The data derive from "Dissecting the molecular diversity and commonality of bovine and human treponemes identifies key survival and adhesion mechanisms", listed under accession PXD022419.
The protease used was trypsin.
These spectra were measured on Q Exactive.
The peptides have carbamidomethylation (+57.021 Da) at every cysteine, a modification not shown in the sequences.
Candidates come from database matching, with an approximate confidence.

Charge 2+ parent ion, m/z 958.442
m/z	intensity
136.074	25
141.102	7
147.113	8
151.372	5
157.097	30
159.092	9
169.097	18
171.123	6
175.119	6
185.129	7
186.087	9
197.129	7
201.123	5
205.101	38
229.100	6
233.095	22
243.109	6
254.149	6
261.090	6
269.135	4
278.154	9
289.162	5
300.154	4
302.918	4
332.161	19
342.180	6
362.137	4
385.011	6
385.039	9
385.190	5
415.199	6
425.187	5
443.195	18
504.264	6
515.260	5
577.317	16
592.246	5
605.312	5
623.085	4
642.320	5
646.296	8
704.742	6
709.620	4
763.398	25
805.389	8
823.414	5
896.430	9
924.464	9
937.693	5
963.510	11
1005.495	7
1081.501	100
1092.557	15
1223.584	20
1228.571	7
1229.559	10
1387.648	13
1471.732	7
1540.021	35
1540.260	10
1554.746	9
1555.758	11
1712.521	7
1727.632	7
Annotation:
mz,ion
147.113,y1
278.154,y2
577.317,y4
763.398,y5
963.510,y7
1092.557,y8
1223.584,y9
1554.746,y12
233.095,b2
362.137,b3
205.101,a2
332.161,int(PAY)
592.246,int(PAYME)
136.074,imm Y
159.092,imm W
1555.758,y12 13C
Best candidate: TMEPAYMESIWWIMK
Posterior probability: 0.99
Modified residues: none
Share of listed intensity explained: 34%
Cleavages seen: 9 of 14
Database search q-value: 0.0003
Protein: Isoleucine--tRNA ligase (ileS, A0AAE6ITW3)
Residues: 150-164
Order taken from the database: T1-M2, P4-Y6, S9-I10, W12-I13